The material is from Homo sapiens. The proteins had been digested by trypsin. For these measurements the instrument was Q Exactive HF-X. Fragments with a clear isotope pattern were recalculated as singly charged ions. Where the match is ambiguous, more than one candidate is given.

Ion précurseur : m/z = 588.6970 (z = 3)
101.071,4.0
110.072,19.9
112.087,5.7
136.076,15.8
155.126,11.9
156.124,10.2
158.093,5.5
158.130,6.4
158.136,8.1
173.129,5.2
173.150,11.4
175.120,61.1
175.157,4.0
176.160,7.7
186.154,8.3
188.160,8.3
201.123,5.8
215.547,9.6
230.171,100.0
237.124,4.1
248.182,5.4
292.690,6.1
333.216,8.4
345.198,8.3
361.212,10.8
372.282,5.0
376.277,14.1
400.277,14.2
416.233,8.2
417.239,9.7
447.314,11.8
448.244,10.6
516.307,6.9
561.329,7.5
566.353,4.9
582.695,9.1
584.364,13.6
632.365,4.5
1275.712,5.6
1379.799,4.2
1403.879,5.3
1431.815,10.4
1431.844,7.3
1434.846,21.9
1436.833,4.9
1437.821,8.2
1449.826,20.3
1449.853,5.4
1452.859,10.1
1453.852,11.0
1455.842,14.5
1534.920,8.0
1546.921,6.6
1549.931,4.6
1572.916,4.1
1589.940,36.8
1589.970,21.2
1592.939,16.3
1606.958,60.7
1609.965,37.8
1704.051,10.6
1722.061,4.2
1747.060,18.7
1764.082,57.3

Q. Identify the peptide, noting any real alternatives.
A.
* (+229.16)-MSLAQK(+229.16)K(+229.16)DR | near certain

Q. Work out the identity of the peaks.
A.
* 175.120 = y1+
* 1403.879 = y8+
* 361.212 = b1+
* 448.244 = b2+
* 561.329 = b3+
* 632.365 = b4+
* 1589.970 = b8+
* 158.093 = y1-NH3+
* 333.216 = a1+
* 582.695 = parent-H2O+++
* 1764.082 = parent+
* 101.071 = immonium Q
* 112.087 = immonium R-NH3
* 230.171 = intact tag

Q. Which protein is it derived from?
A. Large ribosomal subunit protein uL18 (RPL5, P46777), residues 271 to 279.

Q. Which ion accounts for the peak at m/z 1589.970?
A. m/z 1589.970 represents b8+, namely the first 8 residues (MSLAQKKD), charge 1+.